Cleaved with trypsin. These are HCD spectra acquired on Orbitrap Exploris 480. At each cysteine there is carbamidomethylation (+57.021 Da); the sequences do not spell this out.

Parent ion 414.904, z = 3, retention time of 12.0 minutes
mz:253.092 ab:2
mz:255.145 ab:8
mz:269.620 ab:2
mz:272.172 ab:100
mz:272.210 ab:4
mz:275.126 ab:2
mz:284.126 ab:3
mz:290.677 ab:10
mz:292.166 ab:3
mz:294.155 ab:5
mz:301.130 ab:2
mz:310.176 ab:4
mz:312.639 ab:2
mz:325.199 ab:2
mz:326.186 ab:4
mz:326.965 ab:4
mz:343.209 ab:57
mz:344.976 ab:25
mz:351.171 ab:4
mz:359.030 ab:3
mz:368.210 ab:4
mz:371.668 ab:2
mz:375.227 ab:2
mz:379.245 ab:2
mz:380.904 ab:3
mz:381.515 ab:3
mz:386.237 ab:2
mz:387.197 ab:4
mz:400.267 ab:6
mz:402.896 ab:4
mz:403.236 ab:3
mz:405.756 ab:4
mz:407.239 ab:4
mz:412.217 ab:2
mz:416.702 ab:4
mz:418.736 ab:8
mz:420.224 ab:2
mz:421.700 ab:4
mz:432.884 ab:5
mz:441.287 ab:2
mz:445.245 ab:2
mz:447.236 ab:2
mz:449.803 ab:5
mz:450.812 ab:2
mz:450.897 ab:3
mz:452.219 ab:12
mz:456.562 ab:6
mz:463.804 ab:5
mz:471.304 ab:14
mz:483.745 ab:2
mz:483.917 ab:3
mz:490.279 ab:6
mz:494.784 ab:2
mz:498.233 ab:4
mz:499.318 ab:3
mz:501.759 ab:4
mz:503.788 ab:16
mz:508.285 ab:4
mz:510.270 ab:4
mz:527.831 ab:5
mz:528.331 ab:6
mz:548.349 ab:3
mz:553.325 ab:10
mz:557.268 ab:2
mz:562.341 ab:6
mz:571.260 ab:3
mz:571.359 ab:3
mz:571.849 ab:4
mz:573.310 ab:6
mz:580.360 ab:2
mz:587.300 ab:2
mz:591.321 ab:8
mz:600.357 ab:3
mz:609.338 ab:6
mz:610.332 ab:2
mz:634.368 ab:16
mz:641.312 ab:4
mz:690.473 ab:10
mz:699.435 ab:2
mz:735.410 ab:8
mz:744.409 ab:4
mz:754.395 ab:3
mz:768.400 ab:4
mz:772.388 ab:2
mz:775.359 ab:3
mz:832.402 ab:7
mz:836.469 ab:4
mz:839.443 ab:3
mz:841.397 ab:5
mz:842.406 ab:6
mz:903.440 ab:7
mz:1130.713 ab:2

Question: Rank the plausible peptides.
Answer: HVGLTTYKPAR, high

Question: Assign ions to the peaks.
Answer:
| m/z | ion |
|---|---|
| 294.155 | b3 |
| 325.199 | y3-H2O |
| 326.186 | y3-NH3 |
| 343.209 | y3 |
| 368.210 | y6^2+ |
| 379.245 | a4 |
| 407.239 | b4 |
| 418.736 | y7^2+ |
| 471.304 | y4 |
| 490.279 | b5-H2O |
| 494.784 | y9-H2O^2+ |
| 503.788 | y9^2+ |
| 508.285 | b5 |
| 553.325 | y10^2+ |
| 591.321 | b6-H2O |
| 609.338 | b6 |
| 634.368 | y5 |
| 735.410 | y6 |
| 744.409 | a7 |
| 754.395 | b7-H2O |
| 772.388 | b7 |
| 836.469 | y7 |
Probably co-isolated: IEVAGSTHVGM(ox)K, 3+, precursor 415.55. Ions: y3 351.171, y5 587.300, y8 832.402, y9 903.440